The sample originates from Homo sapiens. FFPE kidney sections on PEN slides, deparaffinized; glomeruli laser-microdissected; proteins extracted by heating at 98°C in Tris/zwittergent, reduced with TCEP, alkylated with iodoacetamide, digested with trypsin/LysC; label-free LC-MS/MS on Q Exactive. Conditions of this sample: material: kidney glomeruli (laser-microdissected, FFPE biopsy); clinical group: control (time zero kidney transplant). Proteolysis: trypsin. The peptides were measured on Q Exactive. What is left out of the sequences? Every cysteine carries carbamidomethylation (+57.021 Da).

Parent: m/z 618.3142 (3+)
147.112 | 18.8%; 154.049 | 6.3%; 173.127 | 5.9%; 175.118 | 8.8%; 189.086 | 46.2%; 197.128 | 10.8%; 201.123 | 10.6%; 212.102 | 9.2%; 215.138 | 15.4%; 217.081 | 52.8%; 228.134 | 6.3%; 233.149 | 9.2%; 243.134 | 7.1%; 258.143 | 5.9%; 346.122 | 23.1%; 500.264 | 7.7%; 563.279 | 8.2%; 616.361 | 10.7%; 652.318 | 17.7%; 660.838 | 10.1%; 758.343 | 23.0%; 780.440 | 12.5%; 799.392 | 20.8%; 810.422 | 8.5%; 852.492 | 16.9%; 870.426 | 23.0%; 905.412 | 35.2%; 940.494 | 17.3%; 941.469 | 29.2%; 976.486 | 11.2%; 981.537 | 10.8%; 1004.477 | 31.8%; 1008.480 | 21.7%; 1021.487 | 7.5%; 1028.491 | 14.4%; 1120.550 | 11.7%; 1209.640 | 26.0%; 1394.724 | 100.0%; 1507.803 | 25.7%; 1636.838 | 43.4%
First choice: SEELGQDLEHVEVLQK
Confidence: 0.99
Mods: none; Formula: C79H129N21O30; Monoisotopic mass: 1851.9214 Da; Precursor error: -0.4 ppm; Explained intensity: 54%; Bond coverage: 8 of 15; Source protein: Spectrin alpha chain, non-erythrocytic 1 (SPTAN1, Q13813); Organism: Homo sapiens; Observed mass: 1851.921 Da; Order not shown by the fragments: S1-E2, G5-Q6, D7-L8, H10-V11, E12-Q15
Peak labels:
147.112 → y1
189.086 → a2
215.138 → int EL-CO
217.081 → b2
243.134 → int EL
258.143 → y2-NH3
346.122 → b3
616.361 → y5
660.838 → y11-NH3^2+
810.422 → y14-NH3^2+
852.492 → y7
981.537 → y8
1209.640 → y10
1394.724 → y12
1507.803 → y13
1636.838 → y14